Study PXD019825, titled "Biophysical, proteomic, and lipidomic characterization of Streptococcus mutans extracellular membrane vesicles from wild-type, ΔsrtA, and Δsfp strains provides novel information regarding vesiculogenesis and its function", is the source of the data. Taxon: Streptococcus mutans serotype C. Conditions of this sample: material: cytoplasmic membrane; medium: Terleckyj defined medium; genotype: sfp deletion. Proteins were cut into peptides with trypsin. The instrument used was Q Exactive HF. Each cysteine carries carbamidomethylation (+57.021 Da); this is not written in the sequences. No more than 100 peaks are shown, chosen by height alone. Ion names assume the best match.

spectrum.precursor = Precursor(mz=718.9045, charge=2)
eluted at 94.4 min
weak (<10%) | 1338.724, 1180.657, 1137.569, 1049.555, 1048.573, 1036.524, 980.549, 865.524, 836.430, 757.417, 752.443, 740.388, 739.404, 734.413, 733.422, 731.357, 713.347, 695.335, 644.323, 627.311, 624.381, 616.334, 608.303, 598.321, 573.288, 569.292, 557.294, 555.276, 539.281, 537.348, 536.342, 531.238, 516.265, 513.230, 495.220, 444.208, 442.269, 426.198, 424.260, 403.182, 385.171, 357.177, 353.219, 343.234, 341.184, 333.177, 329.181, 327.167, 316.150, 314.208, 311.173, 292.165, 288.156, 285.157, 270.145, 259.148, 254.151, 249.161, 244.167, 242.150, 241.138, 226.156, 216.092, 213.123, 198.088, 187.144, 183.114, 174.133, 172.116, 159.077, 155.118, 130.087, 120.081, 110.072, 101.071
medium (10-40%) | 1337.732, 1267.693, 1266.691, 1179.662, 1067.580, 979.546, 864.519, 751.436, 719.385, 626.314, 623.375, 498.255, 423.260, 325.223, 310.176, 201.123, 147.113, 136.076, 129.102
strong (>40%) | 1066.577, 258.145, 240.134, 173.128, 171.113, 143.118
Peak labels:
| m/z | ion |
|---|---|
| 147.113 | y1 |
| 310.176 | y2 |
| 423.260 | y3 |
| 536.342 | y4 |
| 623.375 | y5 |
| 751.436 | y6 |
| 864.519 | y7 |
| 979.546 | y8 |
| 1066.577 | y9 |
| 1179.662 | y10 |
| 1266.691 | y11 |
| 1337.732 | y12 |
| 171.113 | b2 |
| 258.145 | b3 |
| 573.288 | b6 |
| 129.102 | y1-H2O |
| 130.087 | y1-NH3 |
| 292.165 | y2-H2O |
| 733.422 | y6-H2O |
| 734.413 | y6-NH3 |
| 1048.573 | y9-H2O |
| 1049.555 | y9-NH3 |
| 240.134 | b3-H2O |
| 353.219 | b4-H2O |
| 555.276 | b6-H2O |
| 143.118 | a2 |
| 159.077 | internal AS |
| 173.128 | internal SI-CO |
| 183.114 | internal SI-H2O |
| 201.123 | internal SI |
| 242.150 | internal LQ |
| 270.145 | internal SIS-H2O |
| 288.156 | internal SIS |
| 311.173 | internal LQS-H2O |
| 314.208 | internal SIL |
| 316.150 | internal ISD |
| 329.181 | internal LQS |
| 357.177 | internal DLQ |
| 403.182 | internal SISD |
| 442.269 | internal LQSI |
| 444.208 | internal SDLQ |
| 101.071 | imm Q |
| 136.076 | imm Y |
| 172.116 | b2 iso1 |
| 174.133 | internal SI-CO iso1 |
| 241.138 | b3-H2O iso1 |
| 259.148 | b3 iso1 |
| 424.260 | y3 iso1 |
| 537.348 | y4 iso1 |
| 624.381 | y5 iso1 |
| 752.443 | y6 iso1 |
| 865.524 | y7 iso1 |
| 980.549 | y8 iso1 |
| 1067.580 | y9 iso1 |
| 1180.657 | y10 iso1 |
| 1267.693 | y11 iso1 |
| 1338.724 | y12 iso1 |
Possible sequences: {"VASISDLQSILYK": "near certain"}
Monoisotopic mass: 1435.7922 Da
Precursor error: +1.5 ppm
Explained intensity: 79%
Bonds covered: 12 of 12
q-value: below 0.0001
Order taken from the database: none